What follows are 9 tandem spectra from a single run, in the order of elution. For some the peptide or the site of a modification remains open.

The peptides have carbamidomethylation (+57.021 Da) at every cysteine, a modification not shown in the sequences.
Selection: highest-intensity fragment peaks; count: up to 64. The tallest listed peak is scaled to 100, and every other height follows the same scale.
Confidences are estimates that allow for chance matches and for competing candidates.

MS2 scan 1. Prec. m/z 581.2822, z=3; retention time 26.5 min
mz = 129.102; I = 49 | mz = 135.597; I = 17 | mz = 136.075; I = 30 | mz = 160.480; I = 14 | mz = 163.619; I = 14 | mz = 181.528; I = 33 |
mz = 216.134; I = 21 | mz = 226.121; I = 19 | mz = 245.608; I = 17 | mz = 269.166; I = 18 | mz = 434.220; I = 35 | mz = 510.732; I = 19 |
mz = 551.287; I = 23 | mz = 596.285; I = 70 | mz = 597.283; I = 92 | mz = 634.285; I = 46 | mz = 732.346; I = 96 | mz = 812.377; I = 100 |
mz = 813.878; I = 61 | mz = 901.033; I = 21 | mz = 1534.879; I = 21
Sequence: SKTFSPGPQSQYVCR (prob. 0.90)
Ions assigned: 812.377 y6; 597.283 y4; 596.285 y10^2+; 434.220 y3; 136.075 Imm-Y; 551.287 b5; 216.134 b2; 226.121 int. PQ; 510.732 y8-17^2+

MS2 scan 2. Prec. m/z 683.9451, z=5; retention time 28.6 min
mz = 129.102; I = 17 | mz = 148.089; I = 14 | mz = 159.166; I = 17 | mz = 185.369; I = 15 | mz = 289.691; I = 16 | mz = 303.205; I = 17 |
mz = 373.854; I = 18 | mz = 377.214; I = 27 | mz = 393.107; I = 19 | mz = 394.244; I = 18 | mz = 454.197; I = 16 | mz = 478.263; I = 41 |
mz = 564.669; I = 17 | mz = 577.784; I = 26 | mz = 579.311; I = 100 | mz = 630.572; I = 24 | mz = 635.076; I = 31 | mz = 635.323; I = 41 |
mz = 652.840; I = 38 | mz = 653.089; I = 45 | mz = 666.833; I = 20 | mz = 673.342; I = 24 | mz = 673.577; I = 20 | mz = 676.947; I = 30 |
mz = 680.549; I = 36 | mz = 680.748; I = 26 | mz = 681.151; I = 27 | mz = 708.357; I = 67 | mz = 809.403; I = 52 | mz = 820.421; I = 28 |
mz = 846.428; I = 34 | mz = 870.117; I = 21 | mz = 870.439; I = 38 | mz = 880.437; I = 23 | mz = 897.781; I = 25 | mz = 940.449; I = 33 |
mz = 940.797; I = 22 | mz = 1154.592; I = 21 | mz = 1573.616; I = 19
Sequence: SPKGEFKDEEETVTTKHIHITQATETTTTR (prob. 0.60)
Ions assigned: 579.311 y5; 708.357 y6; 809.403 y7; 478.263 y4; 680.549 prec-17^5+; 377.214 y3; 680.748 prec-17^5+ isotope; 880.437 y8

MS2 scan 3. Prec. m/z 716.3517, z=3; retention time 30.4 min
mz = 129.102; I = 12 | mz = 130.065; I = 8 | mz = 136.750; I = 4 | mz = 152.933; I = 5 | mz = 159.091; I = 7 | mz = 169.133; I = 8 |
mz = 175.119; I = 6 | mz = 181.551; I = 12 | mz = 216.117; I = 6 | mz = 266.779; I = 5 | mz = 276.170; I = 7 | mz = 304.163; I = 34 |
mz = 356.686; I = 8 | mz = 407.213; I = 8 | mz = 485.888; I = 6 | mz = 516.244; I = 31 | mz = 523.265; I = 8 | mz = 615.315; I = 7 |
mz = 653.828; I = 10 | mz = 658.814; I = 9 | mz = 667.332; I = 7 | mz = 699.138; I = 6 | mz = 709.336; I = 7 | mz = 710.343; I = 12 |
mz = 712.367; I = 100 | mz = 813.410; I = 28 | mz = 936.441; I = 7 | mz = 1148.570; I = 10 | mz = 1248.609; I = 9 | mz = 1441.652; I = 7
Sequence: FKEQKSPDSTWTPVPDER (prob. 0.90)
Ions assigned: 712.367 y6; 304.163 y2; 516.244 y4; 813.410 y7; 710.343 prec-18^3+; 1148.570 b10; 658.814 b11-18^2+; 407.213 y7^2+; 356.686 y6^2+; 667.332 y17^3+; 159.091 Imm-W; 936.441 y16^2+; 615.315 y5; 709.336 b12-18^2+; 276.170 b2; 175.119 y1

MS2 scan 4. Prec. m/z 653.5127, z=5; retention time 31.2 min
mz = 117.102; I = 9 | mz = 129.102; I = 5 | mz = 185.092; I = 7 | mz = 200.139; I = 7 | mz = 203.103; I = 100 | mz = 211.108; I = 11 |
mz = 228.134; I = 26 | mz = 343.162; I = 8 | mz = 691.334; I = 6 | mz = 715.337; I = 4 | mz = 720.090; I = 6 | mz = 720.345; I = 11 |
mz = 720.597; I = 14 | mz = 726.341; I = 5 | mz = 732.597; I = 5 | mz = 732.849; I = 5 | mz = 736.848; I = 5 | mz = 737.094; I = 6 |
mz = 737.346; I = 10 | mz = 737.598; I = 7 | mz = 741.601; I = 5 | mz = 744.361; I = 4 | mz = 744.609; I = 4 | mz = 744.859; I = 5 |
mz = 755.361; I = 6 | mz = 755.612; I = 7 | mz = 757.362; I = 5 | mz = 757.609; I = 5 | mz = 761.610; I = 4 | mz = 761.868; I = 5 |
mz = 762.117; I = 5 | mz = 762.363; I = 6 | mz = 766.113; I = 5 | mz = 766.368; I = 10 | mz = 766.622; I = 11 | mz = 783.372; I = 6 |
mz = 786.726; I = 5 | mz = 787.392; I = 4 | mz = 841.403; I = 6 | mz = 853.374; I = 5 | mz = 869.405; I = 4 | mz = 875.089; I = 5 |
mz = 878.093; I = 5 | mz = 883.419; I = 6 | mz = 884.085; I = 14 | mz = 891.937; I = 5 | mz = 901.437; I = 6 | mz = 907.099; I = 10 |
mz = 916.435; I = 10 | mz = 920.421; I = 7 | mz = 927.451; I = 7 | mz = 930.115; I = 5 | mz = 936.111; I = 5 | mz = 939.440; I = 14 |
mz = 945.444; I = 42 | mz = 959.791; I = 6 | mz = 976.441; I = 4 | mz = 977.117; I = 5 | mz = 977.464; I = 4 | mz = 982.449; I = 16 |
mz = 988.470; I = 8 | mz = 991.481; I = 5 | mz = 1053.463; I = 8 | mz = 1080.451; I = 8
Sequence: VQDAVQQHQQKMCWLKAEGPGRGDEPSPS (prob. 0.60)
Ions assigned: 203.103 y2; 228.134 b2; 211.108 b2-17; 343.162 b3; 185.092 y2-18; 200.139 a2; 959.791 b25^3+; 875.089 y23^3+

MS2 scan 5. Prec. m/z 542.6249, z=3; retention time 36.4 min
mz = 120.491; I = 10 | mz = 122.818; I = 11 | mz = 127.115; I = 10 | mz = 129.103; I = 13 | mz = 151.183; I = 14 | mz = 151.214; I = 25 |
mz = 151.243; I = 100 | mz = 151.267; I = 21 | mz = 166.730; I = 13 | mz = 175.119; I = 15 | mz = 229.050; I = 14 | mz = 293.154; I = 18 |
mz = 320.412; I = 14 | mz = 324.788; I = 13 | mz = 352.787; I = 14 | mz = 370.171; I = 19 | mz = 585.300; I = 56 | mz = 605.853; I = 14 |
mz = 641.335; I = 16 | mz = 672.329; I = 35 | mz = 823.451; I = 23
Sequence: ARGEIGGLSLSPSPER (prob. 0.90)
Ions assigned: 585.300 y5; 672.329 y6; 293.154 y5^2+; 641.335 b7; 175.119 y1

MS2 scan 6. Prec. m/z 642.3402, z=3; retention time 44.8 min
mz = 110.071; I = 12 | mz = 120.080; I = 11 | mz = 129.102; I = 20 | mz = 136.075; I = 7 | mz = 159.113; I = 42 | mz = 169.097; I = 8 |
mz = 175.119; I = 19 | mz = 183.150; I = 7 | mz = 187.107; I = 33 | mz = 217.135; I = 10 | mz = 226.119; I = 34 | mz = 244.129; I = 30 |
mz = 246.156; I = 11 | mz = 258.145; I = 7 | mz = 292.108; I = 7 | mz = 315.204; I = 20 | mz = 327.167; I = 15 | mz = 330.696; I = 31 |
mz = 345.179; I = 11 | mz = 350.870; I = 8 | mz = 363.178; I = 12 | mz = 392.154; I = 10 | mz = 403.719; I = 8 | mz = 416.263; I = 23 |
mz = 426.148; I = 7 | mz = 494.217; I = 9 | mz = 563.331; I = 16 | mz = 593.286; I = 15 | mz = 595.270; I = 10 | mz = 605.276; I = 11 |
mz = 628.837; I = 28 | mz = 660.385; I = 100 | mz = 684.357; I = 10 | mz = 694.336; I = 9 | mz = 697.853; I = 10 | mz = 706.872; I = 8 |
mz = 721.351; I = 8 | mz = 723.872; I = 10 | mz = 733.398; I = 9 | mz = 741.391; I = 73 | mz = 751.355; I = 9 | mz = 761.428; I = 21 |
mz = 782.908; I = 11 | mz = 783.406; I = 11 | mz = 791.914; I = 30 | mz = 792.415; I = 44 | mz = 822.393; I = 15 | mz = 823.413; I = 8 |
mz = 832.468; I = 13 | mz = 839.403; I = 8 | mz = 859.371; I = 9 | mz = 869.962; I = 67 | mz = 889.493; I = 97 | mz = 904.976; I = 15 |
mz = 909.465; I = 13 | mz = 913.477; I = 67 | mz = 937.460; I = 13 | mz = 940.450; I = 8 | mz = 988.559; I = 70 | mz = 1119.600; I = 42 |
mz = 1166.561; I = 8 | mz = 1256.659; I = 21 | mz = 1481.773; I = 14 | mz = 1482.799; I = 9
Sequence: VSGVTPQHMVGATPFAVAR (prob. 0.99)
Ions assigned: 660.385 y6; 889.493 y9; 741.391 y14^2+; 988.559 y10; 913.477 y18^2+; 869.962 y17^2+; 792.415 y15^2+ isotope; 1119.600 y11; 159.113 a2; 226.119 b3-18; 187.107 b2; 330.696 y6^2+; 244.129 b3; 791.914 y15^2+; 628.837 y12^2+; 416.263 y4; 1256.659 y12; 761.428 y7; 175.119 y1; 563.331 y5; 327.167 int. TPQ; 593.286 int. PQHMV; 1481.773 y14; 832.468 y8; 937.460 b9; 909.465 a9; 110.071 Imm-H; 363.178 int. PQH; 246.156 y2; 783.406 y15-17^2+; 120.080 Imm-F; 345.179 int. SGVT; 782.908 y15-18^2+; 684.357 y13-17^2+; 494.217 int. PQHM; 169.097 b2-18; 258.145 int. GVT

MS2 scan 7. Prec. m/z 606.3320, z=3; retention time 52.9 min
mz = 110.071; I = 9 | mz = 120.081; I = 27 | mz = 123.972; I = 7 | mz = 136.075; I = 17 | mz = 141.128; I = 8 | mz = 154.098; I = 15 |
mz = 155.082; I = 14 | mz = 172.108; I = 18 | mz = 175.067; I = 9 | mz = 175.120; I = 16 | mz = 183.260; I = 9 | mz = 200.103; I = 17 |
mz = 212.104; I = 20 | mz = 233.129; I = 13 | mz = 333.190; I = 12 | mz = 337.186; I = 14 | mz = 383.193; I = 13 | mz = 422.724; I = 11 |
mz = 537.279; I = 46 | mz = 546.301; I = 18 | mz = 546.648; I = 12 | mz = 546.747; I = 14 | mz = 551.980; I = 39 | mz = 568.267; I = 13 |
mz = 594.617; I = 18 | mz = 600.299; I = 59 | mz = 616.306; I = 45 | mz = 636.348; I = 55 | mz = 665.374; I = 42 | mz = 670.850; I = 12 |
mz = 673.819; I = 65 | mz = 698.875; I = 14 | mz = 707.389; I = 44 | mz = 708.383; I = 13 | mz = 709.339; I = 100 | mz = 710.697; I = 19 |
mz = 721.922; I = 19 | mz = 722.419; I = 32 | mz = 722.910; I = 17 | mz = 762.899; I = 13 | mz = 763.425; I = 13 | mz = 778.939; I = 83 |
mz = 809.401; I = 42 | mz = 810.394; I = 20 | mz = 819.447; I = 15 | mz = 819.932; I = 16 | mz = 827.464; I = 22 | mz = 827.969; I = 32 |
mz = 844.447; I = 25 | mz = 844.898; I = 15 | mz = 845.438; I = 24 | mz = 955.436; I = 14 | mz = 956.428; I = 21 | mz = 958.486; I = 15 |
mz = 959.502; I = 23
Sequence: YPNINVNFLRPSQVR (prob. 0.90)
Ions assigned: 778.939 y13^2+; 665.374 y11^2+; 551.980 y14^3+; 827.969 y14^2+ isotope; 722.419 y12^2+ isotope; 120.081 Imm-F; 827.464 y14^2+; 721.922 y12^2+; 136.075 Imm-Y; 175.120 y1; 233.129 a2; 708.383 b12^2+
Probably co-isolated: QASLADCLNHAVGFASR, 3+, precursor 606.30. Ions: 200.103 b2; 333.190 y3; 537.279 y5; 636.348 y6; 707.389 y7; 844.447 y8; 958.486 y9

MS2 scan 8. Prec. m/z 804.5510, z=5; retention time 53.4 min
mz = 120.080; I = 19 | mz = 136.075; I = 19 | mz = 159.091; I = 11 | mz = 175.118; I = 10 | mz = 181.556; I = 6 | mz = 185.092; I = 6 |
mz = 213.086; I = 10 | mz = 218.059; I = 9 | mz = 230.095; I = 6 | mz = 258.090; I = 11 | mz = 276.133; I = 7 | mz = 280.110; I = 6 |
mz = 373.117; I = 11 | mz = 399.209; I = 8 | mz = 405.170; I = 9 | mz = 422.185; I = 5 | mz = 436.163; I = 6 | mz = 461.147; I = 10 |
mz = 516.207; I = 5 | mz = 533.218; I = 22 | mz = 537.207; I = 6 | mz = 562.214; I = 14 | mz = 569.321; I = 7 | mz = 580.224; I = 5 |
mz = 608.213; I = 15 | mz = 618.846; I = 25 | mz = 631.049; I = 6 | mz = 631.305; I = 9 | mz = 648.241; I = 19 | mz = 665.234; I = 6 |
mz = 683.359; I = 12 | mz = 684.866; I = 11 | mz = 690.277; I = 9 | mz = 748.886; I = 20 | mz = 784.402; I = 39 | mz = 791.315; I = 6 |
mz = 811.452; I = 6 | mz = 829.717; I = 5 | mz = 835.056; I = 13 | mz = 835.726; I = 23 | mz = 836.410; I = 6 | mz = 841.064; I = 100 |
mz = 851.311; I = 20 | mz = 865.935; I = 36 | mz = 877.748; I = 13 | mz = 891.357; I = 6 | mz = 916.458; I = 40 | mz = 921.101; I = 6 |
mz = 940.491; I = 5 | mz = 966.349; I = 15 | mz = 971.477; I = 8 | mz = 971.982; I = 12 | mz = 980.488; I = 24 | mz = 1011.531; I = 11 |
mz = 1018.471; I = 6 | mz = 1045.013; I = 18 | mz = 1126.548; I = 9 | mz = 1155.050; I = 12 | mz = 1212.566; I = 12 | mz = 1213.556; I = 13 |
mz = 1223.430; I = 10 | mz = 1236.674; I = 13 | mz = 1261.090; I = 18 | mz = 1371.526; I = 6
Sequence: GCQDFGWDPCFQPDGYEQTYAEMPKAEKNAVSHR (prob. 0.99)
Ions assigned: 841.064 y22^3+; 916.458 y16^2+; 784.402 y14^2+; 865.935 y15^2+; 618.846 y11^2+; 980.488 y17^2+; 533.218 int. PCFQ; 748.886 y13^2+; 851.311 b7; 136.075 Imm-Y; 120.080 Imm-F; 1045.013 y18^2+; 1261.090 y22^2+; 966.349 b8; 608.213 b5; 562.214 int. PDGYE; 1236.674 y11; 1155.050 y20^2+; 1212.566 y21^2+; 971.982 y17-17^2+; 683.359 y6; 159.091 Imm-W; 258.090 int. PC; 1011.531 y9; 373.117 int. DPC; 213.086 int. DP; 1223.430 b10; 461.147 b4; 175.118 y1; 690.277 int. PDGYEQ; 218.059 b2; 1126.548 y19^2+; 971.477 y17-18^2+; 399.209 y3; 276.133 int. FQ; 569.321 y5; 811.452 y7; 1018.471 y26^3+; 665.234 b6; 436.163 int. CFQ; 185.092 int. DP-28; 230.095 int. PC-28; 940.491 y8

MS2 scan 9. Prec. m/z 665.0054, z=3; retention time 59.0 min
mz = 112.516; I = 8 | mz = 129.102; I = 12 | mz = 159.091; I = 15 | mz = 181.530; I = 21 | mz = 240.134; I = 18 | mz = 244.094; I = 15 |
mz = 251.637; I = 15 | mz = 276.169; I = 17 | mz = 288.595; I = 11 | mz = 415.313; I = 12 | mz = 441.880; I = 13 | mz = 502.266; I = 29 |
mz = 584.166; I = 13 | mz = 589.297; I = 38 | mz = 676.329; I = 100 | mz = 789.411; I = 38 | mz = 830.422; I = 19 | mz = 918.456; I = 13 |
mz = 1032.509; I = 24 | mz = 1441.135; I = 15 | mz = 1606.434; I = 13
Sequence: EKIYQWINELSSPETR (prob. 0.90)
Ions assigned: 676.329 y6; 789.411 y7; 589.297 y5; 502.266 y4; 1032.509 y9; 830.422 b6-18; 240.134 b2-18; 276.169 y2; 159.091 Imm-W; 244.094 int. NE; 251.637 y4^2+; 918.456 y8

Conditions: The sample derives from Homo sapiens. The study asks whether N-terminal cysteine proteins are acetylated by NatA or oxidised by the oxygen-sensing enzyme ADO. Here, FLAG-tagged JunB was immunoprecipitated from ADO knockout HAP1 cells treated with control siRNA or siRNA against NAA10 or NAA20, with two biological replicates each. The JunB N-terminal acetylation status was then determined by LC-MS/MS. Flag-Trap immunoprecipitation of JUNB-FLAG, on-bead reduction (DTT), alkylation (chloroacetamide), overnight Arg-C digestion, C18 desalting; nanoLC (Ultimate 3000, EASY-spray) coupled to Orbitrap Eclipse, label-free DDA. Recorded for this sample: strain: HAP1; material: cells; genotype: ADO knockout, transfected with JUNB-FLAG plasmid; health: chronic myelogenous leukemia derived cell line; treatment: non-targeting control siRNA; dose: 25 nM siRNA; medium: IMDM; extract: JUNB-FLAG immunoprecipitation (Flag-Trap), Arg-C digest. The fragmentation method was HCD, and the measurements were made on Orbitrap Eclipse.